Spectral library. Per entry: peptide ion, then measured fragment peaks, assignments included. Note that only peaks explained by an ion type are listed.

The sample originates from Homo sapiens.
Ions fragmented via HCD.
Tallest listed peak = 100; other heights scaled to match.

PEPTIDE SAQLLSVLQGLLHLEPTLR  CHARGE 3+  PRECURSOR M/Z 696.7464
159.076 23 b2
187.109 11 internal SV
214.153 13 internal QL-28
242.151 13 internal QL
287.135 77 b3
400.219 43 b4
486.302 46 y4
574.844 23 y10^2
615.348 39 y5
630.354 13 y11-17^2
728.430 45 y6
788.461 100 y14^2
845.001 70 y15^2
865.490 88 y7
901.541 20 y16^2
978.563 39 y8
1148.677 51 y10
Match confidence: confident